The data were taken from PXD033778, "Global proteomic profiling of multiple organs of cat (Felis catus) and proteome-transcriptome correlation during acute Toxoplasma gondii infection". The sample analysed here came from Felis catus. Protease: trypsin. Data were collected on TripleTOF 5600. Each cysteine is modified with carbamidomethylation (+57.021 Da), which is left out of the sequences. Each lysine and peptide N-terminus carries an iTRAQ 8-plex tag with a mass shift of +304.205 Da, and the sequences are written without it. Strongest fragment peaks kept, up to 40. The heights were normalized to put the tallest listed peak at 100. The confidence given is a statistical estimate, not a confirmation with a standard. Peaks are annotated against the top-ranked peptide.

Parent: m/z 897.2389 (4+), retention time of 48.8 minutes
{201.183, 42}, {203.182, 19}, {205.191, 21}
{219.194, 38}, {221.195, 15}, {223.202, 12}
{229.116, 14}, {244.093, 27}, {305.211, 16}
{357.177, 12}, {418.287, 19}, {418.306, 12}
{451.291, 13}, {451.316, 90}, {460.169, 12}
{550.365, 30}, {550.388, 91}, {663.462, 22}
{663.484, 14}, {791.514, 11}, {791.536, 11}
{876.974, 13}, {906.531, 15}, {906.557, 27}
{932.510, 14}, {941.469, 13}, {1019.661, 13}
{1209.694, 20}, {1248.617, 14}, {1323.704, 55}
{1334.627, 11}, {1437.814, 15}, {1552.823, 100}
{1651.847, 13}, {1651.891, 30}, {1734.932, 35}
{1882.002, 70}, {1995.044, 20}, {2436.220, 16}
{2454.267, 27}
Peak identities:
451.316: y1
550.388: y2
663.462: y3
791.536: y4
906.557: y5
1209.694: b5
1437.814: b7
1552.823: b8
1651.891: b9
876.974: b10++
1882.002: b11
1995.044: b12
2454.267: b16
1734.932: b10-H2O
932.510: b11-H2O++
2436.220: b16-H2O
229.116: internal-DL
244.093: internal-NE
357.177: internal-LDQ
460.169: internal-TNED
305.211: intact tag
Putative peptide: LEDKDDLDVTELTNEDLLDQLVK (very strong)
Calculated mass: 3584.9441 Da; Precursor error: -4.9 ppm; Protein: Thymopoietin (TMPO, A0ABI7Z603); Protein positions: 104-126; Organism: Felis catus; Neutral mass: 3584.926 Da